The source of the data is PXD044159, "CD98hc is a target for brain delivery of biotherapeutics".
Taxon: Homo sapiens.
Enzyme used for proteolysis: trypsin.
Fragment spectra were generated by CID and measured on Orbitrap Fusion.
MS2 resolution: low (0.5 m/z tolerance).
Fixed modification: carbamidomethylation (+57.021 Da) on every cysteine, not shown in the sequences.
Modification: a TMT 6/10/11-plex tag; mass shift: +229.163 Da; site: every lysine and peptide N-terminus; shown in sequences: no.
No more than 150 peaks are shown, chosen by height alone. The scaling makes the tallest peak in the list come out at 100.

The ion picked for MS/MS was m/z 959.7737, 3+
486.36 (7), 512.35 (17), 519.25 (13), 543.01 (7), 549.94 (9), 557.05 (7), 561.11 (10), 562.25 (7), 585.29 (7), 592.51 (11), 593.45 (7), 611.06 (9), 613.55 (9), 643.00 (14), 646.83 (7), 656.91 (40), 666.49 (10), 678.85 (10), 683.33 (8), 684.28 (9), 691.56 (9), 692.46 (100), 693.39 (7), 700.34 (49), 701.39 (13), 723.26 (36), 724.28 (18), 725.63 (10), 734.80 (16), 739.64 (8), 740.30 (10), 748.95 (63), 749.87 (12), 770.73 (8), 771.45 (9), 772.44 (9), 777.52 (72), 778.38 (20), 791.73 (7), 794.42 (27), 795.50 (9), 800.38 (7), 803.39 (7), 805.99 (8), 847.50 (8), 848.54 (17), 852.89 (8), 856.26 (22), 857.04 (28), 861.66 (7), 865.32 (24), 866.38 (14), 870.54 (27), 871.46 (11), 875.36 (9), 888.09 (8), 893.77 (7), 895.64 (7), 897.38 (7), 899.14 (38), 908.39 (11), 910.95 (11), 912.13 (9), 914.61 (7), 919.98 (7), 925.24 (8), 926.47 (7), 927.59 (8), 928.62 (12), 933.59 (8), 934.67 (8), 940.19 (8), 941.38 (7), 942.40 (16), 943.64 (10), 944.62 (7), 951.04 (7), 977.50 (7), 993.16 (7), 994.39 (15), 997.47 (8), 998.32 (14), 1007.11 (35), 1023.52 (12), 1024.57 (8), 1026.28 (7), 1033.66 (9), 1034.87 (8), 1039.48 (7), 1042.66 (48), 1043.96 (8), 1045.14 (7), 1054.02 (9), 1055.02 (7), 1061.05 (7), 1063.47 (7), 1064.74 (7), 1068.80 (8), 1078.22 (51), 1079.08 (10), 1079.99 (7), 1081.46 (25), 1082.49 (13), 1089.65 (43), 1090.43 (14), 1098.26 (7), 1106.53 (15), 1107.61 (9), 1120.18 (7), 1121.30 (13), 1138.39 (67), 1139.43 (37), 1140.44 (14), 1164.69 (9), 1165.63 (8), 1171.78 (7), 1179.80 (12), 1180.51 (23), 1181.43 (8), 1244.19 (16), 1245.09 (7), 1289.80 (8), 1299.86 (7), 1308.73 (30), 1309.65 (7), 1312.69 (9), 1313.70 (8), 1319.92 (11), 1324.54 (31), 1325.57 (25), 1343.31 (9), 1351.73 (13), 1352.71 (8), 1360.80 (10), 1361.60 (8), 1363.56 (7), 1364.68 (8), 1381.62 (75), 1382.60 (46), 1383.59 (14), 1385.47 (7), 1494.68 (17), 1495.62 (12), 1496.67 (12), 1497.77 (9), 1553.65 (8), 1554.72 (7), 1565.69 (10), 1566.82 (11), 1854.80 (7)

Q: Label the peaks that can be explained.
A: 519.25 [y4]; 723.26 [y6]; 794.42 [y7]; 865.32 [y8]; 994.39 [y9]; 1081.46 [y10]; 1138.39 [y11]; 1324.54 [y12]; 1381.62 [y13]; 691.56 [y13++]; 1494.68 [y14]; 1565.69 [y15]; 1854.80 [y17]; 1054.02 [y19++]; 1089.65 [y20++]; 486.36 [b3]; 585.29 [b4]; 700.34 [b5]; 771.45 [b6]; 908.39 [b7]; 1023.52 [b8]; 512.35 [b8++]; 592.51 [b9++]; 656.91 [b10++]; 692.46 [b11++]; 748.95 [b12++]; 1553.65 [b13]; 777.52 [b13++]; 870.54 [b14++]; 899.14 [b15++]; 942.40 [b16++]; 1007.11 [b17++]; 1042.66 [b18++]; 1078.22 [b19++]; 1106.53 [b20++]; 1180.51 [b21++]; 1244.19 [b22++]; 1308.73 [b23++]; 1063.47 [y10-H2O]; 1363.56 [y13-H2O]; 701.39 [b5 isotope]; 724.28 [y6 isotope]; 795.50 [y7 isotope]; 866.38 [y8 isotope]; 1024.57 [b8 isotope]; 1082.49 [y10 isotope]; 1139.43 [y11 isotope]; 1325.57 [y12 isotope]; 1382.60 [y13 isotope]; 1495.62 [y14 isotope]; 1554.72 [b13 isotope]; 1566.82 [y15 isotope]

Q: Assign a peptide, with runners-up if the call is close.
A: AGQVDAHDCEALGWGSEAAGFQESR
Chance of being right: 99%
Competing matches: none

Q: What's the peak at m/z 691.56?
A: The m/z 691.56 peak is y13++, meaning the last 13 residues (GWGSEAAGFQESR), charge 2+.

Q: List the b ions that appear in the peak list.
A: b3, b4, b5, b6, b7, b8, b9, b10, b11, b12, b13, b14, b15, b16, b17, b18, b19, b20, b21, b22 and b23.

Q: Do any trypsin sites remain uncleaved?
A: Missed cleavages: none.

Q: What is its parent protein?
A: Transmembrane protein 204 (TMEM204, Q9BSN7), residues 65 to 89.